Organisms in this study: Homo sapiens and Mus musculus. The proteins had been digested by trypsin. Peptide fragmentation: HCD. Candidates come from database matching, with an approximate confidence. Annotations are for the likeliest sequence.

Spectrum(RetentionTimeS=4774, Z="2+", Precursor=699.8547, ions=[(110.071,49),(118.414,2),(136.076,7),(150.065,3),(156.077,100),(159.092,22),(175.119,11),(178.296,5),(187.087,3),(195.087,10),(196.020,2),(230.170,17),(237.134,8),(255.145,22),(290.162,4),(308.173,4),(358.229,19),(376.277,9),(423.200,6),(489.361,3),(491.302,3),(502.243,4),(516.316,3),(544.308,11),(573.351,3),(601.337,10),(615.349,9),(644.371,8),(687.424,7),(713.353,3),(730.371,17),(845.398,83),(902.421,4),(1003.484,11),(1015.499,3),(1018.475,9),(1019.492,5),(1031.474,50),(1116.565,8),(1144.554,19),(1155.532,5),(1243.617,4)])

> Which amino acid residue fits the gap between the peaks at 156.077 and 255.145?
The separation is 99.068, consistent with valine (V) at residue mass 99.068.

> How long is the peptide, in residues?
Peptide length = 9 residues.

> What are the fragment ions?
y1+ +H = 156.077, y2+ +V = 255.145, b1+ +[+229.1629]-Q = 358.229, b2+ +W = 544.308, b3+ +A = 615.349, b4+ +D = 730.371, b5+ +D = 845.398, b6+ +W = 1031.474, b7+ +L = 1144.554, y2-H2O+ = 237.134, a2+ = 516.316, a6+ = 1003.484, a7+ = 1116.565, H immonium = 110.071, W immonium = 159.092, whole tag = 230.170

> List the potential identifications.
1) [+229.1629]-QWADDWLVH (99%)

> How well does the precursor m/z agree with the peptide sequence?
The expected m/z is 699.8538, making the error +1.3 ppm.